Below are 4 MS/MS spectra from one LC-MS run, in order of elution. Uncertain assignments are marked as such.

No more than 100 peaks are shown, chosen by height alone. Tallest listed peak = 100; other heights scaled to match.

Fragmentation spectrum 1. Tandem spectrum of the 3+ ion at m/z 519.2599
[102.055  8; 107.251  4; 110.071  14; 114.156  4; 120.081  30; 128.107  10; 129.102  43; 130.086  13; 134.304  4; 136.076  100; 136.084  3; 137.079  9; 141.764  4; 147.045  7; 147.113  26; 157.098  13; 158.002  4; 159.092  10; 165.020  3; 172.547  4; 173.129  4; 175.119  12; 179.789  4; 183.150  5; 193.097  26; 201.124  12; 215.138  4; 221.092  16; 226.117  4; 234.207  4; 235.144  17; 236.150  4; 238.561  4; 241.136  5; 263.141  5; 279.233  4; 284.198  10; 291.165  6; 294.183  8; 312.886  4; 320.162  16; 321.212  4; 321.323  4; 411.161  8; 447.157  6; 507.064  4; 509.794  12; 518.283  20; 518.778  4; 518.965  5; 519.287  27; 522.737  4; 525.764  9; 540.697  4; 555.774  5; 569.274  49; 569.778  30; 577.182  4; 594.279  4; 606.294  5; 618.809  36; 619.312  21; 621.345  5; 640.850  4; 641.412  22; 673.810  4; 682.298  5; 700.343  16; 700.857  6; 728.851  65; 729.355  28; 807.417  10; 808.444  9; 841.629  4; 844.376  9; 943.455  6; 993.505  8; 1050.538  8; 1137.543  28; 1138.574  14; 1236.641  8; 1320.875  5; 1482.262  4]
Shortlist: {"VGYVSGWGRN[Deamidated]ANFK": "55%", "VGYVSGWGRNAN[Deamidated]FK": "40%"}
Localization is not certain.
Source protein: Haptoglobin (HP, P00738); Position in protein: 278-291
Labelled peaks (first sequence): 120.081 -> imm. F, 129.102 -> a2, 130.086 -> y1-NH3, 136.076 -> imm. Y, 137.079 -> imm. Y M+1, 147.113 -> y1, 157.098 -> b2, 159.092 -> imm. W, 193.097 -> int. GY-CO, 221.092 -> int. GY, 235.144 -> int. YV-CO, 236.150 -> int. YV-CO M+1, 263.141 -> int. YV, 294.183 -> y2, 320.162 -> b3, 525.764 -> y9++, 569.274 -> y10++, 569.778 -> y10++ M+1, 594.279 -> y5, 618.809 -> y11++, 619.312 -> y11++ M+1, 700.343 -> y12++, 728.851 -> y13++, 729.355 -> y13++ M+1, 807.417 -> y7, 993.505 -> y8, 1137.543 -> y10

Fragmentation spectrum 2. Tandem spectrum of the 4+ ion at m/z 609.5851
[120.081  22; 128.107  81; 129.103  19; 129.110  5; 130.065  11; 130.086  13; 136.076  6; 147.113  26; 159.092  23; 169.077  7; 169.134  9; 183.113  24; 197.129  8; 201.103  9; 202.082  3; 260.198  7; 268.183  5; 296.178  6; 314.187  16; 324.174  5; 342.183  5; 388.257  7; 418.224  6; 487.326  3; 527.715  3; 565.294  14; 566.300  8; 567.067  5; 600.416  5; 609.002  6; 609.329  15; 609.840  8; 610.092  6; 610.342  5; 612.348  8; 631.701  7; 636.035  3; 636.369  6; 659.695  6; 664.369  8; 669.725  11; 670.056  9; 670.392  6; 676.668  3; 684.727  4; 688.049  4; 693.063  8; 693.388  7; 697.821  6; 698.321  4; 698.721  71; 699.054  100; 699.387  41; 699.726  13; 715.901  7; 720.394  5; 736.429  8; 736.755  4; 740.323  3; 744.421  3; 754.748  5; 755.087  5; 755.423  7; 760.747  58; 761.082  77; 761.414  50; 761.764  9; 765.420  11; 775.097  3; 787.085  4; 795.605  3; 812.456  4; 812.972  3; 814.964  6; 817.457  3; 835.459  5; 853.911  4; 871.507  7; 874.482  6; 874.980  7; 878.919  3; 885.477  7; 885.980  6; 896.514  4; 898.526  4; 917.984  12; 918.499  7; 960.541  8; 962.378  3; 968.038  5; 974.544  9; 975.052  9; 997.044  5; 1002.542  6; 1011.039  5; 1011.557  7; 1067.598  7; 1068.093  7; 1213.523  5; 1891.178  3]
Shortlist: {"[Acetyl]-LWSTFHRPELVRPALENSLK": "90%"}
Monoisotopic mass: 2434.3121 Da; Precursor mass error: -0.3 ppm; Source protein: Aldo-keto reductase family 1 member C3 (AKR1C3, P42330); Position in protein: 85-104; Stretches of unproven order: S3-T4, F5-R7, P8-S18
Labelled peaks: 120.081 -> imm. F, 128.107 -> a1, 129.103 -> y1-H2O, 129.110 -> a1 M+1, 130.086 -> y1-NH3, 147.113 -> y1, 159.092 -> imm. W, 260.198 -> y2, 314.187 -> a2, 324.174 -> b7+++, 342.183 -> b2, 636.035 -> y16+++, 636.369 -> y16+++ M+1, 698.721 -> y18+++, 699.054 -> y18+++ M+1, 699.387 -> y18+++ M+2, 699.726 -> y18+++ M+3, 760.747 -> y19+++, 761.082 -> y19+++ M+1, 761.414 -> y19+++ M+2

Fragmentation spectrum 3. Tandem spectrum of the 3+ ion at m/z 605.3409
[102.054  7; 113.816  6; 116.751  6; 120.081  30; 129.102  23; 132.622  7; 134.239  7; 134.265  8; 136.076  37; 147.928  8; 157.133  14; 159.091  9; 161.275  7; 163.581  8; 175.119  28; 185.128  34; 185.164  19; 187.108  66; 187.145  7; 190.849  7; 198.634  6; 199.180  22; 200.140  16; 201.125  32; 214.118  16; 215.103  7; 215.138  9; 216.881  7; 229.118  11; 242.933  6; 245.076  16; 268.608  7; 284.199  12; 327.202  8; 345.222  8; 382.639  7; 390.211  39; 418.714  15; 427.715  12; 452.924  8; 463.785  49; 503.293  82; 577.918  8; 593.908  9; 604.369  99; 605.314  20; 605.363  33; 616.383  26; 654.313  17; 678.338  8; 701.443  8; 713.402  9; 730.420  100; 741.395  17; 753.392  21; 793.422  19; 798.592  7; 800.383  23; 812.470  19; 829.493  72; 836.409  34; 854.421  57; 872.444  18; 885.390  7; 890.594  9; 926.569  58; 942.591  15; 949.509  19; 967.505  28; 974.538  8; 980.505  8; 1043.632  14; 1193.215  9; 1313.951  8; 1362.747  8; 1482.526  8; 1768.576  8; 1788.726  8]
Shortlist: {"[Acetyl]-TKGVDEVTIVNILTNR": "99%"}
Monoisotopic mass: 1812.9945 Da; Precursor mass error: +3.5 ppm; Source protein: Annexin A2 (ANXA2, P07355); Position in protein: 48-63; Stretches of unproven order: T1-V7, T14-N15
Labelled peaks: 102.054 -> imm. E, 175.119 -> y1, 327.202 -> int. IVN, 390.211 -> y3, 427.715 -> b8-H2O++, 503.293 -> y4, 616.383 -> y5, 654.313 -> b6-H2O, 713.402 -> y6-NH3, 730.420 -> y6, 753.392 -> b7-H2O, 812.470 -> y7-NH3, 829.493 -> y7, 854.421 -> b8-H2O, 872.444 -> b8, 942.591 -> y8, 967.505 -> b9-H2O, 1043.632 -> y9

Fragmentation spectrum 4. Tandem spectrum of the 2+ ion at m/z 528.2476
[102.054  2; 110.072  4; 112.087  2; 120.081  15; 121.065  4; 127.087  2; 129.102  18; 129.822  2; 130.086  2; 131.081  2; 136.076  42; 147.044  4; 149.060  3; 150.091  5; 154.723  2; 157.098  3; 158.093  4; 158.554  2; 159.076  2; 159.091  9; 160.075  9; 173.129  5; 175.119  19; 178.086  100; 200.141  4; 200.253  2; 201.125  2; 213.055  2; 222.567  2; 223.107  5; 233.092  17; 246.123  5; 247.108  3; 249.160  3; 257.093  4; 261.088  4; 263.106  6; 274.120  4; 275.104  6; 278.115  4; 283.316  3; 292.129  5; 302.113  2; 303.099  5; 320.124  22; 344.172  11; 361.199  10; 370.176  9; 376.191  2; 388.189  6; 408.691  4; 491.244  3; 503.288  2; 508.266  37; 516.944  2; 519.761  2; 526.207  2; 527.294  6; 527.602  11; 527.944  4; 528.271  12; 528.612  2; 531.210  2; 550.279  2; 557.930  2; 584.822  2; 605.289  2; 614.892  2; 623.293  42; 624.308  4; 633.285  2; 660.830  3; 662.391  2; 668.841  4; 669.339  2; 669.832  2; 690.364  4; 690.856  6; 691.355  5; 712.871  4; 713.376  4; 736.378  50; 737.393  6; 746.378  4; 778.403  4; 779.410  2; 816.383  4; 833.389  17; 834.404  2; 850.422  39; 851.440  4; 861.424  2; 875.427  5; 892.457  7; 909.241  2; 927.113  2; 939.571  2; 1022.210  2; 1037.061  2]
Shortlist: {"[Acetyl]-YNLDFWR": "99%"}
Monoisotopic mass: 1054.4872 Da; Precursor mass error: -6.2 ppm; Source protein: GDP-L-fucose synthase (GFUS, Q13630); Position in protein: 82-88; Stretches of unproven order: none
Labelled peaks: 112.087 -> imm. R-NH3, 120.081 -> imm. F, 136.076 -> imm. Y, 158.093 -> y1-NH3, 159.091 -> imm. W, 175.119 -> y1, 178.086 -> a1, 292.129 -> a2, 302.113 -> b2-H2O, 303.099 -> b2-NH3, 320.124 -> b2, 344.172 -> y2-NH3, 361.199 -> y2, 491.244 -> y3-NH3, 508.266 -> y3, 531.210 -> b4-NH3, 605.289 -> y4-H2O, 623.293 -> y4, 736.378 -> y5, 833.389 -> y6-NH3, 850.422 -> y6

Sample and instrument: Sample from Homo sapiens. enzyme=trypsin. MS2 fragmentation method: HCD.